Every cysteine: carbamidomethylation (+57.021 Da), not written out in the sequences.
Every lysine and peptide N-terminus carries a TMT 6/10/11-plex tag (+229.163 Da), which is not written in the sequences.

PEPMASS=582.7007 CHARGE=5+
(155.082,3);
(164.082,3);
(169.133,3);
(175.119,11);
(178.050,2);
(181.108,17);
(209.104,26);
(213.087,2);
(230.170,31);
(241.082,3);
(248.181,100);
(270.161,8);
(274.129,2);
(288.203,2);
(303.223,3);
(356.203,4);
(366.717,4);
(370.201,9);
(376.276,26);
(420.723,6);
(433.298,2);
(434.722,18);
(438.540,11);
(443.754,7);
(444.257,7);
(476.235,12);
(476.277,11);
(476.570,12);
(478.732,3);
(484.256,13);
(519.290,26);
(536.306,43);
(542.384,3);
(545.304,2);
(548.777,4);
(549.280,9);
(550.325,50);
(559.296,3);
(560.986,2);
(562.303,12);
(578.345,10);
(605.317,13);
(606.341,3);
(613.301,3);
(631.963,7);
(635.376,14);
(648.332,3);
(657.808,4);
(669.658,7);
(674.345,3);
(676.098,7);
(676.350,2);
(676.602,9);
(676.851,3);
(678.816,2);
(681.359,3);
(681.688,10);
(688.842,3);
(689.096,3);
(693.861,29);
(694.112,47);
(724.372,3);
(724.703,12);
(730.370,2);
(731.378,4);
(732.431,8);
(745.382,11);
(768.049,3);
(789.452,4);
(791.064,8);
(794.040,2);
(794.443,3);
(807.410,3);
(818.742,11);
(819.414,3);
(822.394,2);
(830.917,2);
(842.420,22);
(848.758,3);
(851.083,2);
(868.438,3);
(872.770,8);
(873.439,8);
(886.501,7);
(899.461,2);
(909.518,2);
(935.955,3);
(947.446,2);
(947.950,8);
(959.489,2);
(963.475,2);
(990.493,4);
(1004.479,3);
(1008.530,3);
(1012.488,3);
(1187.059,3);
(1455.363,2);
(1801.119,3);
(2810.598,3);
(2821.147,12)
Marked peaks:
m/z 376.276: y1 +K
m/z 536.306: y2 +C
m/z 635.376: y3 +V
m/z 732.431: y4 +P
m/z 366.717: y4++
m/z 789.452: y5 +G
m/z 886.501: y6 +P
m/z 443.754: y6++
m/z 578.345: y8++ +RI
m/z 476.277: y10+++ +RD
m/z 519.290: y11+++ +E
m/z 562.303: y12+++ +E
m/z 605.317: y13+++ +E
m/z 648.332: y14+++ +E
m/z 681.359: y15+++ +V
m/z 724.372: y16+++ +E
m/z 791.064: y18+++ +AE
m/z 270.161: b3++ +HAT
m/z 370.201: b5++ +AE
m/z 868.438: b6 +E
m/z 434.722: b6++
m/z 484.256: b7++ +V
m/z 548.777: b8++ +E
m/z 613.301: b9++ +E
m/z 963.475: y14-NH3++
m/z 947.446: b14-NH3++
m/z 230.170: intact tag
m/z 444.257: y6++ 13C
Top hit: HATAEEVEEEERDRIPGPVCK
Confidence in the match: very high
Not ruled out: none found
Mods: only the fixed ones; Precursor error: -2.9 ppm; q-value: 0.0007; From protein: Ribosome biogenesis protein BRX1 homolog (BRIX1, Q8TDN6); Protein positions: 33-53; Species: Homo sapiens; Measured neutral mass: 2908.467 Da

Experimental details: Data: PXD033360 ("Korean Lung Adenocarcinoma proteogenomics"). Sample from Homo sapiens. Cryo-pulverized tissue lysed in 8 M urea, reduced, alkylated, LysC/trypsin digested, TMT 10-plex labelled, high-pH reversed-phase fractionated (24 fractions), nanoLC C18 50 cm, 180 min gradient, Q Exactive DDA HCD. Conditions of this sample: material: lung tissue; clinical group: never-smoker lung adenocarcinoma without EGFR or ALK alteration; extract: tryptic peptides, high-pH reversed-phase fraction, global proteome; fraction: 13. The peptides result from digestion with trypsin. Setup: Q Exactive, HCD.